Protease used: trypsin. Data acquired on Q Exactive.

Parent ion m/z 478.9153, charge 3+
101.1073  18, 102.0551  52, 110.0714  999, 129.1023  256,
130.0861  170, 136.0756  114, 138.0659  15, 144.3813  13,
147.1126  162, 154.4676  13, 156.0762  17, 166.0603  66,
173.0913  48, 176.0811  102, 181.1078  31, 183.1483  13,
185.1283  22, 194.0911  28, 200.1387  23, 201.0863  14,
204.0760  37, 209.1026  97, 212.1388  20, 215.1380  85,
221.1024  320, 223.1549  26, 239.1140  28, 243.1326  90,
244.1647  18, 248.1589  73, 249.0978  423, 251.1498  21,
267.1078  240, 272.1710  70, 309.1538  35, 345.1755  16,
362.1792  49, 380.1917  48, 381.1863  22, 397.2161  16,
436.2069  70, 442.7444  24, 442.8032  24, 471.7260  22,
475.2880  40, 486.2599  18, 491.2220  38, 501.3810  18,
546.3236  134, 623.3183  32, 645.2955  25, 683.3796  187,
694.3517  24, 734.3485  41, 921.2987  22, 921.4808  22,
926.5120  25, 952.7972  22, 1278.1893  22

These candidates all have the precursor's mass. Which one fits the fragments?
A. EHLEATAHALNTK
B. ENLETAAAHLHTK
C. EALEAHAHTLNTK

(A)
Compare the matched b and y ions: 8 for A, 2 for B and 5 for C.

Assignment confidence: very high
Identified fragments: 110.0714 = H immonium; 249.0978 = b2-H2O; 129.1023 = y1-H2O; 267.1078 = b2; 683.3796 = y6; 130.0861 = y1-NH3; 147.1126 = y1; 546.3236 = y5; 209.1026 = AH internal; 243.1326 = LE internal; 215.1380 = LE-CO internal; 248.1589 = y2; 436.2069 = b8-H2O(2+); 102.0551 = a1; 362.1792 = b3-H2O; 173.0913 = y3-NH3(2+); 380.1917 = b3; 734.3485 = b7-H2O; 475.2880 = y4; 491.2220 = b4-H2O; 181.1078 = AH-CO internal; 239.1140 = a2; 223.1549 = HL-CO internal; 926.5120 = y9; 381.1863 = ATAH internal; 185.1283 = AL internal; 471.7260 = b9-H2O(2+); 251.1498 = HL internal; 101.1073 = K immonium; 345.1755 = y3-NH3; 201.0863 = EA internal